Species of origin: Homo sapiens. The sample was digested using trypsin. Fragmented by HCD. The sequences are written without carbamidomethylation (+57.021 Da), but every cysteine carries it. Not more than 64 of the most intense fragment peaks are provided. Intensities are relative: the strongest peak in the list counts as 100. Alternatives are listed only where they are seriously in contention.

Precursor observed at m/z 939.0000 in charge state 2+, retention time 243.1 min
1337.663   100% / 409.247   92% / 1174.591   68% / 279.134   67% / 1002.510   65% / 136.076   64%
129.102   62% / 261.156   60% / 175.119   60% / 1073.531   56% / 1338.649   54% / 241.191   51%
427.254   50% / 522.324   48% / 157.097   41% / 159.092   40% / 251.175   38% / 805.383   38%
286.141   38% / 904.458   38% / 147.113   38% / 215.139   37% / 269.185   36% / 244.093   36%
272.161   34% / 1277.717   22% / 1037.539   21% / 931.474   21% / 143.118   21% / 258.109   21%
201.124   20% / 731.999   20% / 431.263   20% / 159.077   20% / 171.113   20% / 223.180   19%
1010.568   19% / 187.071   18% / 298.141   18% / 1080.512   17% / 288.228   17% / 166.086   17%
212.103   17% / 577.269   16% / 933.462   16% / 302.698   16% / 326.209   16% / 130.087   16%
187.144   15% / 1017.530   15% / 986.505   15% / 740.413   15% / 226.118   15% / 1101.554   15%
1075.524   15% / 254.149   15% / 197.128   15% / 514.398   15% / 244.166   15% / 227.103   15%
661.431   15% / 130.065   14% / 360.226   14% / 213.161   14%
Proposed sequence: (ac)-LLGTIYTAAEEIEAVGGK
Assignment confidence: 0.99
Lower-ranked matches: none in contention
Modifications: acetylation on the N-terminus
Calculated monoisotopic mass: 1875.9830 Da
Precursor mass error: +1.3 ppm
Protein: Hydroxysteroid dehydrogenase-like protein 2 (HSDL2, Q6YN16)
Protein positions: 50-67
Measured neutral mass: 1875.985 Da
What each peak is: 129.102 -> y1-H2O; 130.087 -> y1-NH3; 136.076 -> imm. Y; 143.118 -> int(LG-CO); 147.113 -> y1; 157.097 -> int(VG); 159.077 -> int(GT); 171.113 -> int(LG); 187.144 -> int(TI-CO); 197.128 -> int(TI-H2O); 215.139 -> int(TI); 241.191 -> a2; 251.175 -> b2-H2O; 254.149 -> int(LGT-H2O); 261.156 -> y3; 269.185 -> b2; 272.161 -> int(LGT); 326.209 -> b3; 360.226 -> y4; 409.247 -> b4-H2O; 427.254 -> b4; 431.263 -> y5; 522.324 -> b5-H2O; 931.474 -> y9; 1002.510 -> y10; 1174.591 -> y12; 1337.663 -> y13